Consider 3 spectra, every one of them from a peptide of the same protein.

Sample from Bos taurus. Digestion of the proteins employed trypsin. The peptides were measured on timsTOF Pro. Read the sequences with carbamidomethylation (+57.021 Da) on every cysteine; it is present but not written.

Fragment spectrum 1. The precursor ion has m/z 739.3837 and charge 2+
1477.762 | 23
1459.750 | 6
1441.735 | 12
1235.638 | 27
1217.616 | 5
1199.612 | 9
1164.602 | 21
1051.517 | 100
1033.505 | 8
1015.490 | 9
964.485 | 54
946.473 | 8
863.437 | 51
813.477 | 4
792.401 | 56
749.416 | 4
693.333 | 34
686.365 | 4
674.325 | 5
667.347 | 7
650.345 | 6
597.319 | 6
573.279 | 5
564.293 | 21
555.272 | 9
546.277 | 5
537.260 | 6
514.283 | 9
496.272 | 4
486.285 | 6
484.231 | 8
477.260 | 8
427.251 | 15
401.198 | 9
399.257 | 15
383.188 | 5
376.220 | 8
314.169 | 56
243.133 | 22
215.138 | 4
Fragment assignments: a2 at 215.138, b2 at 243.133, b3 at 314.169, y4 at 376.220, a4 at 399.257, int EALS at 401.198, b4 at 427.251, y5 at 477.260, a5 at 486.285, b5-H2O at 496.272, b5 at 514.283, y6-H2O at 546.277, y6 at 564.293, b6-H2O at 597.319, y14-NH3++ at 674.325, b7 at 686.365, y7 at 693.333, y8 at 792.401, y9 at 863.437, y10-H2O at 946.473, y10 at 964.485, y11-H2O at 1033.505, y11 at 1051.517, y12 at 1164.602, y13-H2O at 1217.616, y13 at 1235.638, precursor at 1477.762
Best match: LEALSTAVESTGTAK (confidence 0.99)

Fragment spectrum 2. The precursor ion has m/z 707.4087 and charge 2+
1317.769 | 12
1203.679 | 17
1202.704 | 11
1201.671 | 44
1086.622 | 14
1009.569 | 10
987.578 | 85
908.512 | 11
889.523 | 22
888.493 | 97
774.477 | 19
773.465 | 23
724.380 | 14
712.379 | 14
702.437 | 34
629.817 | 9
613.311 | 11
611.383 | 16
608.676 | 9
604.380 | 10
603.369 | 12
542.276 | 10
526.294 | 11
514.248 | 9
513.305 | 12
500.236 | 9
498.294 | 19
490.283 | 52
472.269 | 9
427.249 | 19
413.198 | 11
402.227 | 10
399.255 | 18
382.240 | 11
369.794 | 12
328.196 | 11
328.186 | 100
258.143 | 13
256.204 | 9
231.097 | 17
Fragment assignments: int TE at 231.097, y2-H2O at 258.143, b3 at 328.186, a4 at 399.255, b4 at 427.249, y4-H2O at 472.269, y4 at 490.283, y5 at 603.369, y6 at 702.437, b7 at 712.379, y7 at 773.465, y8 at 888.493, y9 at 987.578, y10 at 1086.622, y11 at 1201.671
Best match: VLDVVDAVILTEK (confidence 0.99)

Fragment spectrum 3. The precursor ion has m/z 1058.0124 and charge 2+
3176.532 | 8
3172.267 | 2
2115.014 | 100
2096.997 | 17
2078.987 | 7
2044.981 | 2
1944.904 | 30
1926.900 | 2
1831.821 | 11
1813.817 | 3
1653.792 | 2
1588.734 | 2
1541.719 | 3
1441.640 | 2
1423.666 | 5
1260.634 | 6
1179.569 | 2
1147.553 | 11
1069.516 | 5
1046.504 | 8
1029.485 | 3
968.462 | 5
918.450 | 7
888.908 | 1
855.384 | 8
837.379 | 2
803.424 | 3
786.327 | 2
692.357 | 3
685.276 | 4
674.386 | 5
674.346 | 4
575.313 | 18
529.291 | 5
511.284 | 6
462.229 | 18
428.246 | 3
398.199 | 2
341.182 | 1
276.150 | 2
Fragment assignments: y2 at 276.150, b5 at 428.246, y3 at 462.229, b6-H2O at 511.284, b6 at 529.291, y4 at 575.313, b7-H2O at 674.346, y5 at 674.386, b7 at 692.357, y6 at 803.424, b8-H2O at 837.379, b8 at 855.384, y7 at 918.450, b9 at 968.462, y8-NH3 at 1029.485, y8 at 1046.504, b10 at 1069.516, y9 at 1147.553, b11-H2O at 1179.569, y10 at 1260.634, y11 at 1423.666, b13 at 1441.640, b15 at 1653.792, y15-H2O at 1813.817, y15 at 1831.821, y16-H2O at 1926.900, y16 at 1944.904, precursor at 2115.014
Best match: AVIGSTYM(diox)LTQDEVLWEK (confidence 0.90)

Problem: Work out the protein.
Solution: Major vault protein (MVP, Q3SYU9).

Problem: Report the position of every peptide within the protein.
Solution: VLDVVDAVILTEK (212-224), AVIGSTYMLTQDEVLWEK (400-417), LEALSTAVESTGTAK (709-723).

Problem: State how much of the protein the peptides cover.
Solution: Residue count: 46 covered of 890 total (5%).